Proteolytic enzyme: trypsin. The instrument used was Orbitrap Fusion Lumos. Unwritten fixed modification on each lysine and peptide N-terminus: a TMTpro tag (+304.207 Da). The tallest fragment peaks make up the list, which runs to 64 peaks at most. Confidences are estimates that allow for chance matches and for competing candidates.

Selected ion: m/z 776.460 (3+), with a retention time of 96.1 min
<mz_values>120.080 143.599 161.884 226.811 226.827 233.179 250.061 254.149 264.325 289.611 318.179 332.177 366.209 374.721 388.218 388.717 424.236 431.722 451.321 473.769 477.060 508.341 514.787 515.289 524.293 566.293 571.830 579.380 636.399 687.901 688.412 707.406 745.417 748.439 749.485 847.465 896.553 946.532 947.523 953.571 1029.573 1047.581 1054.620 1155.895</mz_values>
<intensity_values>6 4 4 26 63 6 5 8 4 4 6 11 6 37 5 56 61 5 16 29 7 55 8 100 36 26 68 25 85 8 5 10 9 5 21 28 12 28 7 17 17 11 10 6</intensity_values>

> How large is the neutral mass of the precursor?
From (m/z − 1.00728) × 3 we get 2326.358 Da.

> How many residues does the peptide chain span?
17 amino acid residues.

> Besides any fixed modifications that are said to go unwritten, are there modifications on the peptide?
Modified: yes (oxidation on M1).

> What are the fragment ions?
[(120.080, "immonium F"), (318.179, "int(GFL)"), (451.321, "y1+"), (508.341, "y2+"), (566.293, "b2+"), (579.380, "y3+"), (636.399, "y4+"), (749.485, "y5+"), (847.465, "b5+"), (896.553, "y6+"), (946.532, "b6+"), (953.571, "y7+"), (1029.573, "b7-H2O+"), (1047.581, "b7+"), (1054.620, "y8+")]

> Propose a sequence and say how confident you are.
M[+15.9949]NPIAVTLLTGFLGAGK [99%]